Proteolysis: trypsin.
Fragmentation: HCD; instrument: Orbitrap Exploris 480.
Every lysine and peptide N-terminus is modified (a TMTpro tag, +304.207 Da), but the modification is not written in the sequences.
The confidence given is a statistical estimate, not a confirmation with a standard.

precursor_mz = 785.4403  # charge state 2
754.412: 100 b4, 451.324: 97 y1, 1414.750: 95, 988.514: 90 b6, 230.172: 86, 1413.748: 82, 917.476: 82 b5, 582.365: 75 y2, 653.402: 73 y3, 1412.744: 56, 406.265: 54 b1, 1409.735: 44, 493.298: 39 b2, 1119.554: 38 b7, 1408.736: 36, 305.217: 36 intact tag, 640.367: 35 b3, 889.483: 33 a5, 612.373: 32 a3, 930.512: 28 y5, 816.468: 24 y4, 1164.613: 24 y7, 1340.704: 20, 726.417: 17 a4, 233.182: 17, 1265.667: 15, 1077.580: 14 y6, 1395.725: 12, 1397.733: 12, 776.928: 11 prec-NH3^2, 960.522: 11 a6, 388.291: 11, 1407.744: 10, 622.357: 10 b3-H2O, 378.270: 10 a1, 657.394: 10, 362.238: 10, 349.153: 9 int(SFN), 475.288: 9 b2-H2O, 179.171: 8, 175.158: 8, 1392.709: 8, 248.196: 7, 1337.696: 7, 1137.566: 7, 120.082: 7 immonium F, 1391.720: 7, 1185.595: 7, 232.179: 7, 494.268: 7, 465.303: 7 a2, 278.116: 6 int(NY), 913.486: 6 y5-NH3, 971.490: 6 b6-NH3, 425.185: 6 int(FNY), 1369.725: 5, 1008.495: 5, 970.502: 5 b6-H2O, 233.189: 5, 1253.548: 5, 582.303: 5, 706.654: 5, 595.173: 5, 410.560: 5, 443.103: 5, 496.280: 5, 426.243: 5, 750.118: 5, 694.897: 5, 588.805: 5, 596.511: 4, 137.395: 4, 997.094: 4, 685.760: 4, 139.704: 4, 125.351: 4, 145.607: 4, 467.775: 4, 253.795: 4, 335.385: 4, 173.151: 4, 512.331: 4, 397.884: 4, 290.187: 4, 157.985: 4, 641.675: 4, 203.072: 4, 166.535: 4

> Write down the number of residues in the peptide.
The peptide has 8 residues.

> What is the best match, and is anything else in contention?
TSFNYAMK, 99%

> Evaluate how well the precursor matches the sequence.
The error is +9.1 ppm relative to the theoretical m/z of 785.4332.

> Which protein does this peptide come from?
NAD(P)H dehydrogenase [quinone] 1 (Nqo1, Q64669), residues 16 to 23.